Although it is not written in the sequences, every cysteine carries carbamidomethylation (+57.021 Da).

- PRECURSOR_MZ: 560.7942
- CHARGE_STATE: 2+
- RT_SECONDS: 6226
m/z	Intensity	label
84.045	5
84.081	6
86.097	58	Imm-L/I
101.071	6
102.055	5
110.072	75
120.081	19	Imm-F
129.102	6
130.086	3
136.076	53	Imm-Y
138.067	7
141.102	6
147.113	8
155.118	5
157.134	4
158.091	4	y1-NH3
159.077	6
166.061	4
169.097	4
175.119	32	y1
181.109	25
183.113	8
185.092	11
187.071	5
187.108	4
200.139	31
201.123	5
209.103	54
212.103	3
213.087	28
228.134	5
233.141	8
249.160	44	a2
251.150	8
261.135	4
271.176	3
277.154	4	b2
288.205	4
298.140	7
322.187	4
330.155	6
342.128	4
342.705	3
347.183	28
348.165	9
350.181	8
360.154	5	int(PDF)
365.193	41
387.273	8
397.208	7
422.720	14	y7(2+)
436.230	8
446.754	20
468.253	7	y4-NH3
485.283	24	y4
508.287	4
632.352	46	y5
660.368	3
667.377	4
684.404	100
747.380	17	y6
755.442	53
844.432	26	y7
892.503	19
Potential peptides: {"YIPDFPNVR": "near certain, 99%"}
Modifications: none
Molecular formula: C53H77N13O14
Cleavages seen: 5 of 8
Source protein: UDP-glucuronosyltransferase (ugt-49, Q17399)
Location: 224-232
Taxon: Caenorhabditis elegans
Neutral mass: 1119.574 Da

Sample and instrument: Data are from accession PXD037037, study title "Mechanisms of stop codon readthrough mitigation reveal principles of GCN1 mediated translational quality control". Species in the dataset: Caenorhabditis elegans and Homo sapiens. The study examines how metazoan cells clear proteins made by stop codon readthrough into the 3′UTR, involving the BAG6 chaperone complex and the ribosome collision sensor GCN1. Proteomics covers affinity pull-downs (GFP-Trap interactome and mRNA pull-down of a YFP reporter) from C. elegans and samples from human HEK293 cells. The protease used was trypsin. The fragmentation method was HCD, and the measurements were made on Q Exactive HF.